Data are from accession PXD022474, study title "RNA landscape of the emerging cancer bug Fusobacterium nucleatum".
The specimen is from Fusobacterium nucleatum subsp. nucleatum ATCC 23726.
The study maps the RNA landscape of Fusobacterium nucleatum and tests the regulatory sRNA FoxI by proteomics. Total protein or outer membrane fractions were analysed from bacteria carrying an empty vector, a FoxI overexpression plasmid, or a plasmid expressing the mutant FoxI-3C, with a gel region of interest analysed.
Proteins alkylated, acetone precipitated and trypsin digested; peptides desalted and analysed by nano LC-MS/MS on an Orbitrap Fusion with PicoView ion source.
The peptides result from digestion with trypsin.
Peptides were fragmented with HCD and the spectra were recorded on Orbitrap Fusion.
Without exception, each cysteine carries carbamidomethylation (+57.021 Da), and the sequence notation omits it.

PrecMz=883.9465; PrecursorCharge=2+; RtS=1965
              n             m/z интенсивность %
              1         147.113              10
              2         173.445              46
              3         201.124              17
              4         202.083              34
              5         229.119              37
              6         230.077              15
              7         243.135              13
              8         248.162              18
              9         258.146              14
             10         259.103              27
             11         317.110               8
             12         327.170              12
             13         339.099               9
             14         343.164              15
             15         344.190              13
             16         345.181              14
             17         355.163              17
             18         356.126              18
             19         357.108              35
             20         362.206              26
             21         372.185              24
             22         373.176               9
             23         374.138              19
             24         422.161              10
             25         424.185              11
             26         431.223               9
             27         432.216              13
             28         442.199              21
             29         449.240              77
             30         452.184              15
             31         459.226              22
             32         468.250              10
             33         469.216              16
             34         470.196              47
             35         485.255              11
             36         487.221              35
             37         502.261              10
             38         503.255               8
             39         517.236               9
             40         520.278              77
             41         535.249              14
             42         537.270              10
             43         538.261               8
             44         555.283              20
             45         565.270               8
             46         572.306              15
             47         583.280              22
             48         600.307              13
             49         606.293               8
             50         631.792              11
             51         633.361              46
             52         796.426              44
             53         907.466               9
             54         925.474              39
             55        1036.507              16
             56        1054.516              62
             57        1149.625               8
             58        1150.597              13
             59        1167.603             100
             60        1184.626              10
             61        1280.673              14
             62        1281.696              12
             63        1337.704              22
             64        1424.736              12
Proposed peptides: {"IDNSGILEEYLASNTK": "99%"}
Calculated mass: 1765.8734 Da
Cleavages seen: 14 of 15
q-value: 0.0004
Measured neutral mass: 1765.878 Da
Identified fragments:
mz,ion
147.113,y1
201.124,a2
202.083,internal NS
229.119,b2
230.077,internal DN
243.135,internal LE
248.162,y2
258.146,internal SGI
317.110,internal DNS
343.164,b3
344.190,y3-18
345.181,y3-17
362.206,y3
422.161,internal EEY
431.223,y4-18
432.216,y4-17
449.240,y4
459.226,a5
470.196,b5-17
487.221,b5
502.261,y5-18
503.255,y5-17
520.278,y5
572.306,a6
583.280,b6-17
600.307,b6
633.361,y6
796.426,y7
907.466,y8-18
925.474,y8
1036.507,y9-18
1054.516,y9
1167.603,y10
1280.673,y11
1337.704,y12
1424.736,y13